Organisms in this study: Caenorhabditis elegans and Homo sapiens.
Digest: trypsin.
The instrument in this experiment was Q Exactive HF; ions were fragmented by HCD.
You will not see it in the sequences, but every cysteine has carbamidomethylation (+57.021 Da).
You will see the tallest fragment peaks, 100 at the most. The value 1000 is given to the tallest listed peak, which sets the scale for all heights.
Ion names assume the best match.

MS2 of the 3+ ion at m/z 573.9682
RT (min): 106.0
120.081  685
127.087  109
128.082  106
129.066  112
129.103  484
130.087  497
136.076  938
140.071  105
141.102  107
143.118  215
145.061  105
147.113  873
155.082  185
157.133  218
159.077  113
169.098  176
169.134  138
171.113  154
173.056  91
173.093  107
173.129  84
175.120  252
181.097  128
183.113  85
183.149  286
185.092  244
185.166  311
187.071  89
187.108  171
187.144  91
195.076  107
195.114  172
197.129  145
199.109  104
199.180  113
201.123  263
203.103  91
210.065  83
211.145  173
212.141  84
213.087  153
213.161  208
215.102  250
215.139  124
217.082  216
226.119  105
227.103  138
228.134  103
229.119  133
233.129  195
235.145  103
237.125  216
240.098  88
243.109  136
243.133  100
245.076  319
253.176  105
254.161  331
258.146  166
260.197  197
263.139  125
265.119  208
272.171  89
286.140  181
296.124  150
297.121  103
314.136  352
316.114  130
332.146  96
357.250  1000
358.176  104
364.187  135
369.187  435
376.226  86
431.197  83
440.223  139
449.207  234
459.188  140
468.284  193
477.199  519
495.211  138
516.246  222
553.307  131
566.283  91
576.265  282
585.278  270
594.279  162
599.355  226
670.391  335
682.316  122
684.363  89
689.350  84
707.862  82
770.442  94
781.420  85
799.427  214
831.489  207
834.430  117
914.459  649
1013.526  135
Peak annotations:
m/z 147.113: y1+
m/z 260.197: y2+
m/z 357.250: y3+
m/z 599.355: y5+
m/z 670.391: y6+
m/z 799.427: y7+
m/z 914.459: y8+
m/z 1013.526: y9+
m/z 332.146: b3+
m/z 495.211: b4+
m/z 594.279: b5+
m/z 129.103: y1-H2O+
m/z 130.087: y1-NH3+
m/z 468.284: y4-NH3+
m/z 781.420: y7-H2O+
m/z 213.087: b2-H2O+
m/z 314.136: b3-H2O+
m/z 477.199: b4-H2O+
m/z 576.265: b5-H2O+
m/z 689.350: b6-H2O+
m/z 203.103: a2+
m/z 566.283: a5+
m/z 316.114: int DEA
m/z 364.187: int TYV
m/z 376.226: int YVL
m/z 136.076: Imm-Y
Top candidate: ETTYVLVDEANQPLK [very strong, 99%]
PTMs: none
Matched intensity: 40%
Cleavages seen: 11 of 14
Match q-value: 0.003
Protein: Aquaporin-9 (aqp-7, A0A6V7QYI0)
Protein positions: 283-297
Organism: Caenorhabditis elegans
Residues whose order the peaks leave open: E1-T3, N11-Q12